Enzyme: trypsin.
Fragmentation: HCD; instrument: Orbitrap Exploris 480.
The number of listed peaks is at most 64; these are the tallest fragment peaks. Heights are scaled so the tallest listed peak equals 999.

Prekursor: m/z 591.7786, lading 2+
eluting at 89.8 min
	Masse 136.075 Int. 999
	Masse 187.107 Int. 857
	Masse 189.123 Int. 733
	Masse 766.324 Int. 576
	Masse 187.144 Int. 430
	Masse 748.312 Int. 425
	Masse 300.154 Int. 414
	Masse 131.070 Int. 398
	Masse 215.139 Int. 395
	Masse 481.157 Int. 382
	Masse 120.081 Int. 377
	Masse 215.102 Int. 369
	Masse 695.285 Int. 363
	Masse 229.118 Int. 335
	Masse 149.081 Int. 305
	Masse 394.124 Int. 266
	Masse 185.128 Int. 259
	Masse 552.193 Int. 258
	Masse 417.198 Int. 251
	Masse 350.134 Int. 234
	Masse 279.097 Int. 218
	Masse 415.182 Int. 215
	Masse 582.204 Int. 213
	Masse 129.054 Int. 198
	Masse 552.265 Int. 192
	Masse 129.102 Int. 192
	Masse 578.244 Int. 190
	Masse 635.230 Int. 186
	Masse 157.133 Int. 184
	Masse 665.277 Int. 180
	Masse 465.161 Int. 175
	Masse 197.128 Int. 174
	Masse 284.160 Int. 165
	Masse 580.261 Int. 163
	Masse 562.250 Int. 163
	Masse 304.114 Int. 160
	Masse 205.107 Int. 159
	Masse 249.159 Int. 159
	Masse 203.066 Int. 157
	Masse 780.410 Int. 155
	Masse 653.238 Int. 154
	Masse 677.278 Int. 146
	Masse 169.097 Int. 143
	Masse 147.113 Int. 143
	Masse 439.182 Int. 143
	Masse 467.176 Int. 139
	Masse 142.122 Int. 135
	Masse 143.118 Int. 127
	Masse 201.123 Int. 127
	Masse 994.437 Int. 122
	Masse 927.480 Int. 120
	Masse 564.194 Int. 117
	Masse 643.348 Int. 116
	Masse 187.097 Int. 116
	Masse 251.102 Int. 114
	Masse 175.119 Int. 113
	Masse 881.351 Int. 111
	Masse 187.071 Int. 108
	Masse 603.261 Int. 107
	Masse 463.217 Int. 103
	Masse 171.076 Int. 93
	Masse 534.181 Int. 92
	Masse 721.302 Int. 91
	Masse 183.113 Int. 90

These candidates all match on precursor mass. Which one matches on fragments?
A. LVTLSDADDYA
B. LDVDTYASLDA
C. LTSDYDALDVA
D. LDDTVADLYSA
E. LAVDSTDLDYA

The answer is C. Ion types: b and y; matched: 0 for A, 1 for B, 7 for C, 1 for D and 1 for E.

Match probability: 99%
Identified fragments:
| m/z | ion |
|---|---|
| 189.123 | y2 |
| 215.139 | b2 |
| 417.198 | b4 |
| 580.261 | b5 |
| 695.285 | b6 |
| 766.324 | b7 |
| 994.437 | b9 |
| 197.128 | b2-18 |
| 284.160 | b3-18 |
| 562.250 | b5-18 |
| 677.278 | b6-18 |
| 748.312 | b7-18 |
| 187.144 | a2 |
| 552.265 | a5 |
| 300.154 | internal DAL |
| 304.114 | internal TSD |
| 350.134 | internal YDA |
| 394.124 | internal DYD |
| 415.182 | internal DALD |
| 463.217 | internal YDAL |
| 465.161 | internal DYDA |
| 467.176 | internal TSDY |
| 481.157 | internal SDYD |
| 136.075 | imm. Y |